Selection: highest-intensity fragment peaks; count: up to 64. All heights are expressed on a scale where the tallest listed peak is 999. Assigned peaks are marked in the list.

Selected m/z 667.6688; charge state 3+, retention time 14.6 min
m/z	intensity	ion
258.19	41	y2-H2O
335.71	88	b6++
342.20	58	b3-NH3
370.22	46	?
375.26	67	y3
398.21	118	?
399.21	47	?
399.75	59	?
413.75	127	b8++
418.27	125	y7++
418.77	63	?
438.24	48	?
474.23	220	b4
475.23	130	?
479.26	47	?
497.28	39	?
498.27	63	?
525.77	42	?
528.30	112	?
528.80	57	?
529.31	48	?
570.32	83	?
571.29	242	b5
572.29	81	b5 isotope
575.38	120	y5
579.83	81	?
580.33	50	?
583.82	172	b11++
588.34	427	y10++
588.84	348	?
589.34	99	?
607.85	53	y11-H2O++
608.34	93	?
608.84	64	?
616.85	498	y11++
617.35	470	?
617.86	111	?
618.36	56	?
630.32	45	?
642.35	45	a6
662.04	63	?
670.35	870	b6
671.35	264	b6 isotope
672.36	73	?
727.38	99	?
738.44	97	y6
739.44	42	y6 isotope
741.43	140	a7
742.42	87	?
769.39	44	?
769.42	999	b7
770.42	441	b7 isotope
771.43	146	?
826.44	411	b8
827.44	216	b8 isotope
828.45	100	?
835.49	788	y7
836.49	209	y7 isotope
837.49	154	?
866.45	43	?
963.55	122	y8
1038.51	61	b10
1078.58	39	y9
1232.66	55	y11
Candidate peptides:
#1 SRDDPVVGPDQPYSIVEK [0.99]
Modifications: none | Formula: C87H137N23O31 | Monoisotopic mass: 1999.9851 Da | Share of listed intensity explained: 69% | Bond coverage: 11 of 17 | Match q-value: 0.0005 | Protein's organism: Saccharomyces cerevisiae | Observed mass: 1999.985 Da

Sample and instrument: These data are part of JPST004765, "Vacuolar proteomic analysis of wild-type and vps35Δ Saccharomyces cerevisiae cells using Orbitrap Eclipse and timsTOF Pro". The sample derives from Saccharomyces cerevisiae. Sample conditions: strain: BY4741; material: isolated vacuoles; genotype: vps35 deletion; time: stationary phase. Protease used: trypsin. MS2 resolution: low (0.5 m/z tolerance).